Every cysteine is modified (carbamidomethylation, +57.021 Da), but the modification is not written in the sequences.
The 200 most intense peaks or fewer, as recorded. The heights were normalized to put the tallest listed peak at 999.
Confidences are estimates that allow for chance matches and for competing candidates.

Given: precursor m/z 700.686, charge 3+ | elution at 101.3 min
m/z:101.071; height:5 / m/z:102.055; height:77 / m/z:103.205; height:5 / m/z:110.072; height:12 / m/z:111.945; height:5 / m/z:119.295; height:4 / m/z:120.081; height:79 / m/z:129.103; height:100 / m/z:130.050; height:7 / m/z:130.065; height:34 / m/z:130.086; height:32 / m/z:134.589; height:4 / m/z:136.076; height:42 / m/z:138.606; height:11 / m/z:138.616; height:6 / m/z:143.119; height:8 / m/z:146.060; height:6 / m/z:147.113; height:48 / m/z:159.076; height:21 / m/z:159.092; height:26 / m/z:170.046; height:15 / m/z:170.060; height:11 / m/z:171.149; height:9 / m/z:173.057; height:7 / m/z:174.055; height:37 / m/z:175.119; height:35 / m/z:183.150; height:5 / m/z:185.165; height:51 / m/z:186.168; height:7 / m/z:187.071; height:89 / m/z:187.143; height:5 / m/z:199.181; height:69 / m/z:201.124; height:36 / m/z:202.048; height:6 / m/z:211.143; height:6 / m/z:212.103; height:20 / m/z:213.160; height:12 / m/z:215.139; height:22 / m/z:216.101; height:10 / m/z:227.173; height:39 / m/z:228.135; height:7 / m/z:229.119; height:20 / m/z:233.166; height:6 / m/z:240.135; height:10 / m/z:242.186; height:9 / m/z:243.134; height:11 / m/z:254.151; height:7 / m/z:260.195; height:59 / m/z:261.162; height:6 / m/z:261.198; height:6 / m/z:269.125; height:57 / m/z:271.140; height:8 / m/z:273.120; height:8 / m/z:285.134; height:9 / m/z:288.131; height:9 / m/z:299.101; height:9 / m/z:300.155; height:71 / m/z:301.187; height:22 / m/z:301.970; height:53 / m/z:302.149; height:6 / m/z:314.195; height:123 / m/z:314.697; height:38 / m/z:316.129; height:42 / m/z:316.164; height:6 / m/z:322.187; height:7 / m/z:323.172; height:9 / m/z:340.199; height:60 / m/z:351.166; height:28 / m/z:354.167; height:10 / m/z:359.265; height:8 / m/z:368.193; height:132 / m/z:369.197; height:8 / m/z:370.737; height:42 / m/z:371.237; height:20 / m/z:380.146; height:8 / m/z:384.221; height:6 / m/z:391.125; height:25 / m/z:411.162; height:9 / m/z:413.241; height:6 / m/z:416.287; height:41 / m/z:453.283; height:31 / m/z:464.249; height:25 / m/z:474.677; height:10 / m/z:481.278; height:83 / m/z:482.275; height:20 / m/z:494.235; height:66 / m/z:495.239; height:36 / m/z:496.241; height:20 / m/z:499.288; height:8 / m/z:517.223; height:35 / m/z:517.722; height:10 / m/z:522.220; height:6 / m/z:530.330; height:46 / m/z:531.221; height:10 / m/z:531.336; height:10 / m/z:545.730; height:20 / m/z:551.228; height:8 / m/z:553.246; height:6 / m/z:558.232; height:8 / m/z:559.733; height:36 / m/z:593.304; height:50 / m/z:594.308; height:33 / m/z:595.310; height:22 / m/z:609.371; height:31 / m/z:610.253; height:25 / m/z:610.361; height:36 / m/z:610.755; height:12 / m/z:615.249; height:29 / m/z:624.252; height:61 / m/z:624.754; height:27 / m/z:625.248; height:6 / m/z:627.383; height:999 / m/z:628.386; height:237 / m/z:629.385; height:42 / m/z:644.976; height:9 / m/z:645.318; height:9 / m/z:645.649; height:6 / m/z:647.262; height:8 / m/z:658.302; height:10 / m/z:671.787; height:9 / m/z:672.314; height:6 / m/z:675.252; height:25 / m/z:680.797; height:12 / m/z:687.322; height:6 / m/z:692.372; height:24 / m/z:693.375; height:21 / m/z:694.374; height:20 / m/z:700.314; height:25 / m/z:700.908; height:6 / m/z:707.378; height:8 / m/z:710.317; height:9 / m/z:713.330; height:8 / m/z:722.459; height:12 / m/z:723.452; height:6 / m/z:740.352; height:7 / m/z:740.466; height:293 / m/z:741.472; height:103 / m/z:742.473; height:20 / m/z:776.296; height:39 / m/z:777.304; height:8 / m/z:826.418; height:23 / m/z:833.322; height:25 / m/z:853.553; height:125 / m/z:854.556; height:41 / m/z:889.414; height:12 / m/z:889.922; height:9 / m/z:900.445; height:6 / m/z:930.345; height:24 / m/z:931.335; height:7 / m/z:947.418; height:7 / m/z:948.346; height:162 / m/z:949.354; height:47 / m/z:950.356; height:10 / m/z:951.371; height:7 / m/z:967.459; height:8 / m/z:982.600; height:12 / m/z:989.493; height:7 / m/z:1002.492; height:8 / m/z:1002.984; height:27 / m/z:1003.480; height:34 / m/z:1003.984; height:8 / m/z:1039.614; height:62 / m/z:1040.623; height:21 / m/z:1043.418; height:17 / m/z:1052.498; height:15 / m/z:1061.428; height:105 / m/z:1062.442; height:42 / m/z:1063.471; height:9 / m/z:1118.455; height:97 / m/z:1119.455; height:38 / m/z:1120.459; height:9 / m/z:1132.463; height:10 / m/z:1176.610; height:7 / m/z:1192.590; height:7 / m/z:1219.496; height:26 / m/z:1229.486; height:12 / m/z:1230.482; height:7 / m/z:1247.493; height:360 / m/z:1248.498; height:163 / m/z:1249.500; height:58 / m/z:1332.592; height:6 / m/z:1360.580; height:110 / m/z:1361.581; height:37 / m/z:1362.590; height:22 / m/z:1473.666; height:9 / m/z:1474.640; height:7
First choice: DGW(+31.99)FHTGDIGEILPNGVLK
Certainty: 0.85
Molecular formula: C95H142N24O30
Calculated mass: 2099.0324 Da
Matched intensity: 78%
Bond coverage: 16 of 18
Order not fixed by the main ion series: D1-G2, F4-H5
Ions assigned:
E immonium 102.055
H immonium 110.072
F immonium 120.081
y1-H2O 129.103
y1-NH3 130.086
y1 147.113
internal-TG 159.076
W immonium 159.092
b2 173.057
internal-LP-CO 183.150
internal-VL-CO 185.165
internal-VL-CO 13C 186.168
internal-GE 187.071
internal-IL-CO 199.181
internal-DI-CO 201.124
internal-LP 211.143
internal-PN 212.103
internal-VL 213.160
internal-EI-CO 215.139
internal-IL 227.173
internal-DI 229.119
y2-H2O 242.186
internal-EI 243.134
y2 260.195
y2 13C 261.198
internal-PNG 269.125
internal-NGV 271.140
internal-FH 285.134
internal-IGE 300.155
y6++ 314.195
y6++ 13C 314.697
y3 359.265
internal-PNGV 368.193
internal-PNGV 13C 369.197
y7++ 370.737
y7++ 13C 371.237
internal-NGVL 384.221
b3 391.125
internal-HTGD 411.162
internal-IGEI 413.241
y4 416.287
b8++ 474.677
internal-PNGVL 481.278
b9-H2O++ 522.220
y5 530.330
b9++ 531.221
y5 13C 531.336
b10++ 559.733
y6-NH3 610.361
b11-H2O++ 615.249
b11++ 624.252
b11++ 13C 624.754
y6 627.383
y6 13C 628.386
y6 13C2 629.385
a5 647.262
b12-H2O++ 671.787
b5 675.252
b12++ 680.797
y7 740.466
y7 13C 741.472
y7 13C2 742.473
b6 776.296
b6 13C 777.304
b7 833.322
y8 853.553
y8 13C 854.556
b8-H2O 930.345
b8 948.346
b8 13C 949.354
b8 13C2 950.356
y9 982.600
y10 1039.614
y10 13C 1040.623
b9-H2O 1043.418
b9 1061.428
b10 1118.455
b10 13C 1119.455
b10 13C2 1120.459
a11 1219.496
b11-H2O 1229.486
b11-H2O 13C 1230.482
b11 1247.493
b11 13C 1248.498
b11 13C2 1249.500
a12 1332.592
b12 1360.580
b12 13C 1361.581
b12 13C2 1362.590
b13 1473.666

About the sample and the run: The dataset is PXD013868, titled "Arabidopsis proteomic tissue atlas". Species sampled: Arabidopsis thaliana. Sample conditions: strain: Columbia-0; genotype: wild type. Proteolysis: trypsin. Fragment spectra were generated by HCD and measured on Q Exactive HF.